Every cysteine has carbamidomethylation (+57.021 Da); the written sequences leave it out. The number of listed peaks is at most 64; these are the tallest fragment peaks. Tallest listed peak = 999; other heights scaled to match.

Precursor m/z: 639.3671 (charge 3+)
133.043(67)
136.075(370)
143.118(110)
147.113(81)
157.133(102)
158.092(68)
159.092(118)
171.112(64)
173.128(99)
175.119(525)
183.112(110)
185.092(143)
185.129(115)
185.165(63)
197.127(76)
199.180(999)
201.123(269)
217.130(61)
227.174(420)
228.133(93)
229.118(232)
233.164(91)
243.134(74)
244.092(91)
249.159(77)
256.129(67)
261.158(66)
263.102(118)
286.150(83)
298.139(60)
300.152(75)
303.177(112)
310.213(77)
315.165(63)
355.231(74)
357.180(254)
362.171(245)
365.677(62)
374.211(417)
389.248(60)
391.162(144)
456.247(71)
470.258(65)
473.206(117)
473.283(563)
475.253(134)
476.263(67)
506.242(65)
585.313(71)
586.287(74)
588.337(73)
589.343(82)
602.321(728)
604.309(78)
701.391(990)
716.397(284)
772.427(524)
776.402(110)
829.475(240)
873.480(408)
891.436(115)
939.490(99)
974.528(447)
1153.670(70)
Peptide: LIQDFVLLTTAVEVAQR
Conf.: 0.99
Theoretical neutral mass: 1915.0779 Da
Precursor error: +0.8 ppm
Explained intensity: 73%
Backbone bonds with an ion: 14 of 16
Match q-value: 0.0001
Taxon: Homo sapiens
Neutral mass: 1915.079 Da
Peaks accounted for:
133.043(67) [unassigned]
136.075(370) [unassigned]
143.118(110) [int AV-CO]
147.113(81) [unassigned]
157.133(102) [unassigned]
158.092(68) [y_1-NH3]
159.092(118) [unassigned]
171.112(64) [int AV]
173.128(99) [unassigned]
175.119(525) [y_1]
183.112(110) [unassigned]
185.092(143) [unassigned]
185.129(115) [unassigned]
185.165(63) [unassigned]
197.127(76) [unassigned]
199.180(999) [a_2]
201.123(269) [int VE-CO]
217.130(61) [unassigned]
227.174(420) [b_2]
228.133(93) [unassigned]
229.118(232) [int VE]
233.164(91) [unassigned]
243.134(74) [unassigned]
244.092(91) [int QD]
249.159(77) [unassigned]
256.129(67) [unassigned]
261.158(66) [unassigned]
263.102(118) [int DF]
286.150(83) [y_2-NH3]
298.139(60) [unassigned]
300.152(75) [int AVE]
303.177(112) [y_2]
310.213(77) [unassigned]
315.165(63) [unassigned]
355.231(74) [b_3]
357.180(254) [y_3-NH3]
362.171(245) [int DFV]
365.677(62) [unassigned]
374.211(417) [y_3]
389.248(60) [unassigned]
391.162(144) [int QDF]
456.247(71) [y_4-NH3]
470.258(65) [b_4]
473.206(117) [unassigned]
473.283(563) [y_4]
475.253(134) [int DFVL]
476.263(67) [unassigned]
506.242(65) [unassigned]
585.313(71) [unassigned]
586.287(74) [unassigned]
588.337(73) [unassigned]
589.343(82) [unassigned]
602.321(728) [y_5]
604.309(78) [unassigned]
701.391(990) [y_6]
716.397(284) [b_6]
772.427(524) [y_7]
776.402(110) [unassigned]
829.475(240) [b_7]
873.480(408) [y_8]
891.436(115) [unassigned]
939.490(99) [unassigned]
974.528(447) [y_9]
1153.670(70) [unassigned]

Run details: Source organism: Homo sapiens. The study examines how stable lentiviral overexpression of HDAC5 changes the proteome of four urothelial carcinoma cell lines (RT112, VM-Cub-1, SW1710, UM-UC-3), each compared with its vector-only control. A benign immortalized urothelial cell line (HBLAK) with vector only was included as a non-cancerous reference. The protease used was trypsin. For these measurements the instrument was Q Exactive and fragmentation was done by HCD.